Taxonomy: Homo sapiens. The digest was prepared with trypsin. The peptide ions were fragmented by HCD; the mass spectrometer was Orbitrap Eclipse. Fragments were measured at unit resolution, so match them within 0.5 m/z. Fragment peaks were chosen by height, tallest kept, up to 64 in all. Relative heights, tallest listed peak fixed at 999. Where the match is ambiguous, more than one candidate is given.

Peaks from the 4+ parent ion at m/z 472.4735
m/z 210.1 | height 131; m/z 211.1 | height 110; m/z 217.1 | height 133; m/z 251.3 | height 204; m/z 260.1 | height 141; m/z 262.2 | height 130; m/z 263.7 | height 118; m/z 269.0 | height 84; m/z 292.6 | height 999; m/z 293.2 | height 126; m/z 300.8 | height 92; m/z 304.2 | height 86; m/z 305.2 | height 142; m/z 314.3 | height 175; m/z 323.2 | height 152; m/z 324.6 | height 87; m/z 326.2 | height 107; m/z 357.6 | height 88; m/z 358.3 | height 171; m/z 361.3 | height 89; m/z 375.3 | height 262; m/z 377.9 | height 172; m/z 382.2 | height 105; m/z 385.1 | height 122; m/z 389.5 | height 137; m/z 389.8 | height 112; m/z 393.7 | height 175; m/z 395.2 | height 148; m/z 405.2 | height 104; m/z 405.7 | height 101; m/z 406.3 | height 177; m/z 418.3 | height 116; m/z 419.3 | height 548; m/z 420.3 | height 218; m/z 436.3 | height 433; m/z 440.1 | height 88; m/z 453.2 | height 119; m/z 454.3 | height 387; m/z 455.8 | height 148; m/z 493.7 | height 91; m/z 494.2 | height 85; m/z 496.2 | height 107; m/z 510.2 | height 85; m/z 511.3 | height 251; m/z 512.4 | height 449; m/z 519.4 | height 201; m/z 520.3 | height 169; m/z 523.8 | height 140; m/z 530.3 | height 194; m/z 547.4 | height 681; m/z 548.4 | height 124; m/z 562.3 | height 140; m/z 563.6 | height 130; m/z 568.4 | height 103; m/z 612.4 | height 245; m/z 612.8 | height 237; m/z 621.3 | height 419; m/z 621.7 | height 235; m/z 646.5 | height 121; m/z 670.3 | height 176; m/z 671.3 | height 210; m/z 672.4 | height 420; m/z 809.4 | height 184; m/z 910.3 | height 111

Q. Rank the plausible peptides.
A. (tmtpro)-NQVDSETHC(cam)HAER
Assignment confidence: confident, 99%

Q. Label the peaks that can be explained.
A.
y(2)+ 304.2
y(3)+ 375.3
y(6)++ 405.2
b(1)+ 419.3
b(1)+ isotope 420.3
y(7)++ 455.8
y(4)+ 512.4
a(2)+ 519.4
b(2)-NH3+ 530.3
b(2)+ 547.4
b(2)+ isotope 548.4
y(10)++ 621.3
b(3)+ 646.5
y(5)+ 672.4
y(6)+ 809.4

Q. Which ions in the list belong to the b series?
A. b1, b2 and b3.

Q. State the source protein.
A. DNA dC->dU-editing enzyme APOBEC-3C (APOBEC3C, Q9NRW3), residues 57 to 69.